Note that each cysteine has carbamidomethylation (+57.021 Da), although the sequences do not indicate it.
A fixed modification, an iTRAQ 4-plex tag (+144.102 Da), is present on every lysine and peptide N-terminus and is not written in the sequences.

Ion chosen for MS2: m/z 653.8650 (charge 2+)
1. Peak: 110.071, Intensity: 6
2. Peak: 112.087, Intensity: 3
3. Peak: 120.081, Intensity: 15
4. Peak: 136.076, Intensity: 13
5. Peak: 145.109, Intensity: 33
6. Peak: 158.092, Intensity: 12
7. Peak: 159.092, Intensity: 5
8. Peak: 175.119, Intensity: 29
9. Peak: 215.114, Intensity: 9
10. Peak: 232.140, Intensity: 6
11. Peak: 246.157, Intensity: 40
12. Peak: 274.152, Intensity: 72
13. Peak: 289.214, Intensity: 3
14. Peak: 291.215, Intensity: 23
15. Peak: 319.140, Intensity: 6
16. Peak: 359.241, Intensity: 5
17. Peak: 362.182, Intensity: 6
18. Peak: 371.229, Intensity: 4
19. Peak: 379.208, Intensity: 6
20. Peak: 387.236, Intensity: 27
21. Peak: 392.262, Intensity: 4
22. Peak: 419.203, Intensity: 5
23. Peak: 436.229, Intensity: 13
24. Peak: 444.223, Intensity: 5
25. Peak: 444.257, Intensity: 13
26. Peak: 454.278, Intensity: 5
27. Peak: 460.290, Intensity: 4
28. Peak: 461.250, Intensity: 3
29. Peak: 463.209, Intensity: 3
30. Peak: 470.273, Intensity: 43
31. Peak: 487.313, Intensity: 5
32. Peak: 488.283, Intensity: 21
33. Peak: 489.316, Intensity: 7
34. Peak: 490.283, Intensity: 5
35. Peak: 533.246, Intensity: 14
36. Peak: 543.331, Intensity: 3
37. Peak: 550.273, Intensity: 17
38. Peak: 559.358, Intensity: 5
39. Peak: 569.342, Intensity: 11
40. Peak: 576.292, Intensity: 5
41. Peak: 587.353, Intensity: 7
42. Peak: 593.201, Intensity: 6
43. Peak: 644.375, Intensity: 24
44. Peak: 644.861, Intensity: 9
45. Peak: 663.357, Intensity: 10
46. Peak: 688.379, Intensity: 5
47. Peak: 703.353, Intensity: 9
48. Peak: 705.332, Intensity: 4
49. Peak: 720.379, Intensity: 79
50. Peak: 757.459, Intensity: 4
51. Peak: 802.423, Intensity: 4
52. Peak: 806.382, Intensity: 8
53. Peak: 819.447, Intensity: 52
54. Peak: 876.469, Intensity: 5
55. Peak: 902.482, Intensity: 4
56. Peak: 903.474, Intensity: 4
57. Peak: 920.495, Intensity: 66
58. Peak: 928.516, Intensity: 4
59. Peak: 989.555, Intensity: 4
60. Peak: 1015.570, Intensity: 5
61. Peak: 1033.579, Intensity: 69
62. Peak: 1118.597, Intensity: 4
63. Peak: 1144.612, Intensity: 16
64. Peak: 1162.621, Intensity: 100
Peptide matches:
* ELTVGINGFGR (99%)
Mods: only the fixed ones | Formula: C55[13C]3H95N16[15N]O17 | Calculated mass: 1305.7163 Da | Precursor error: -0.6 ppm | Explained intensity: 74% | Cleavages seen: 10 of 10 | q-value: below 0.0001 | Protein match: Glyceraldehyde-3-phosphate dehydrogenase, testis-specific (Gapdhs, Q64467) | Location: 107-117 | Taxon: Mus musculus | Precursor neutral mass: 1305.715 Da
Marked peaks:
1. Peak: 110.071, Intensity: 6 [unknown]
2. Peak: 112.087, Intensity: 3 [imm(R-NH3)]
3. Peak: 120.081, Intensity: 15 [imm(F)]
4. Peak: 136.076, Intensity: 13 [unknown]
5. Peak: 145.109, Intensity: 33 [intact tag]
6. Peak: 158.092, Intensity: 12 [y1-NH3]
7. Peak: 159.092, Intensity: 5 [unknown]
8. Peak: 175.119, Intensity: 29 [y1]
9. Peak: 215.114, Intensity: 9 [y2-NH3]
10. Peak: 232.140, Intensity: 6 [y2]
11. Peak: 246.157, Intensity: 40 [a1]
12. Peak: 274.152, Intensity: 72 [b1]
13. Peak: 289.214, Intensity: 3 [unknown]
14. Peak: 291.215, Intensity: 23 [unknown]
15. Peak: 319.140, Intensity: 6 [int(NGF)]
16. Peak: 359.241, Intensity: 5 [a2]
17. Peak: 362.182, Intensity: 6 [y3-NH3]
18. Peak: 371.229, Intensity: 4 [int(LTVG)]
19. Peak: 379.208, Intensity: 6 [y3]
20. Peak: 387.236, Intensity: 27 [b2]
21. Peak: 392.262, Intensity: 4 [unknown]
22. Peak: 419.203, Intensity: 5 [y4-NH3]
23. Peak: 436.229, Intensity: 13 [y4]
24. Peak: 444.223, Intensity: 5 [unknown]
25. Peak: 444.257, Intensity: 13 [unknown]
26. Peak: 454.278, Intensity: 5 [unknown]
27. Peak: 460.290, Intensity: 4 [a3]
28. Peak: 461.250, Intensity: 3 [unknown]
29. Peak: 463.209, Intensity: 3 [unknown]
30. Peak: 470.273, Intensity: 43 [b3-H2O]
31. Peak: 487.313, Intensity: 5 [unknown]
32. Peak: 488.283, Intensity: 21 [b3]
33. Peak: 489.316, Intensity: 7 [unknown]
34. Peak: 490.283, Intensity: 5 [unknown]
35. Peak: 533.246, Intensity: 14 [y5-NH3]
36. Peak: 543.331, Intensity: 3 [unknown]
37. Peak: 550.273, Intensity: 17 [y5]
38. Peak: 559.358, Intensity: 5 [a4]
39. Peak: 569.342, Intensity: 11 [b4-H2O]
40. Peak: 576.292, Intensity: 5 [unknown]
41. Peak: 587.353, Intensity: 7 [b4]
42. Peak: 593.201, Intensity: 6 [unknown]
43. Peak: 644.375, Intensity: 24 [b5]
44. Peak: 644.861, Intensity: 9 [parent-H2O 2+]
45. Peak: 663.357, Intensity: 10 [y6]
46. Peak: 688.379, Intensity: 5 [unknown]
47. Peak: 703.353, Intensity: 9 [y7-NH3]
48. Peak: 705.332, Intensity: 4 [unknown]
49. Peak: 720.379, Intensity: 79 [y7]
50. Peak: 757.459, Intensity: 4 [b6]
51. Peak: 802.423, Intensity: 4 [y8-NH3]
52. Peak: 806.382, Intensity: 8 [unknown]
53. Peak: 819.447, Intensity: 52 [y8]
54. Peak: 876.469, Intensity: 5 [unknown]
55. Peak: 902.482, Intensity: 4 [y9-H2O]
56. Peak: 903.474, Intensity: 4 [y9-NH3]
57. Peak: 920.495, Intensity: 66 [y9]
58. Peak: 928.516, Intensity: 4 [b8]
59. Peak: 989.555, Intensity: 4 [unknown]
60. Peak: 1015.570, Intensity: 5 [y10-H2O]
61. Peak: 1033.579, Intensity: 69 [y10]
62. Peak: 1118.597, Intensity: 4 [unknown]
63. Peak: 1144.612, Intensity: 16 [unknown]
64. Peak: 1162.621, Intensity: 100 [unknown]

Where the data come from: The material is from Mus musculus. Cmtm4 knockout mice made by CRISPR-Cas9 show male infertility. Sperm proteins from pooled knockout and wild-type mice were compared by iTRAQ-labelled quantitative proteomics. Sample conditions: material: sperm; itraq mix: Cmtm4 knockout and wild type. Proteins were subjected to digestion with trypsin. Recorded on Q Exactive.